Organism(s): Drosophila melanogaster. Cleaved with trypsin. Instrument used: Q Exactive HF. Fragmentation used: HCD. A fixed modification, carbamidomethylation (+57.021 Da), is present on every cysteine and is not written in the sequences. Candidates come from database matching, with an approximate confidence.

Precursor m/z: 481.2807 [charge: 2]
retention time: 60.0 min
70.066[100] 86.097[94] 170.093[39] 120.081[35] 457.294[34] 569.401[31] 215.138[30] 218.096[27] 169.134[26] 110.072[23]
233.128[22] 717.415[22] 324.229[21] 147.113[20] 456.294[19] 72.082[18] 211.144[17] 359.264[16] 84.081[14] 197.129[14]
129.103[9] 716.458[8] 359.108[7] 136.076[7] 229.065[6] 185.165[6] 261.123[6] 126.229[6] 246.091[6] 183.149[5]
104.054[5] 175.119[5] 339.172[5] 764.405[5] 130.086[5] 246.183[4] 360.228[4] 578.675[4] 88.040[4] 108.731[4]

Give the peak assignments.
147.113 (y1+ +K); 246.183 (y2+ +V); 359.264 (y3+ +I); 569.401 (y5+ +PI); 716.458 (y6+ +F); 246.091 (b2+ +NM); 129.103 (y1-H2O+); 130.086 (y1-NH3+); 229.065 (b2-NH3+); 218.096 (a2+); 183.149 (int(PI-CO)); 211.144 (int(PI)); 324.229 (int(PII)); 70.066 (P immonium); 72.082 (V immonium); 84.081 (K-NH3 immonium); 86.097 (L/I immonium); 104.054 (M immonium); 120.081 (F immonium)

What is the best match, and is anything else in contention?
NMFPIIVK (99%)

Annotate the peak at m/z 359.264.
You are looking at y3+ at m/z 359.264, which corresponds to the last 3 residues (IVK), charge 1+.